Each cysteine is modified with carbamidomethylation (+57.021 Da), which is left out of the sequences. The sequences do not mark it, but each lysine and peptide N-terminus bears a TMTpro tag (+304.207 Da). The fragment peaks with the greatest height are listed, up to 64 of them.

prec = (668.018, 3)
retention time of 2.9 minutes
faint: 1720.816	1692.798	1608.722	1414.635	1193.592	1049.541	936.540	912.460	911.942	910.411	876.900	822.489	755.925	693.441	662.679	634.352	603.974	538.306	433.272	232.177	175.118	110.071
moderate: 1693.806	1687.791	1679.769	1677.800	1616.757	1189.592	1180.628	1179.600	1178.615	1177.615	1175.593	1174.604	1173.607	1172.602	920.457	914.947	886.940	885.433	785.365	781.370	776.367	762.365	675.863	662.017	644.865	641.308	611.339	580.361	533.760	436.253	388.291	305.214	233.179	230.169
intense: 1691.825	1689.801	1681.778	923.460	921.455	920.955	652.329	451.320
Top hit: MTDEERNELEK 0.99
Modifications: only the fixed ones | Matched intensity: 26% | Bond coverage: 9 of 10 | From protein: Dystonin (DST, Q03001) | Taxon: Homo sapiens | Residues whose order the peaks leave open: T2-D3
Peaks accounted for: 305.214 (cleaved tag); 436.253 (b1); 451.320 (y1); 533.760 (b6++); 538.306 (y6-NH3++); 580.361 (y2); 611.339 (y7++); 652.329 (b3); 662.017 (prec-H2O+++); 675.863 (y8++); 693.441 (y3); 776.367 (b10++); 781.370 (b4); 822.489 (y4); 910.411 (b5); 936.540 (y5)

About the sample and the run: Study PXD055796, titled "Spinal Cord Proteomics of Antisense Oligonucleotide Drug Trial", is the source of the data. Sampled organism(s): Homo sapiens. Sample conditions: run type: fraction series; material: spinal cord tissue; extract: high-pH reversed-phase peptide fraction; fraction: 43. The protease here was trypsin. The instrument in this experiment was Orbitrap Astral; ions were fragmented by HCD.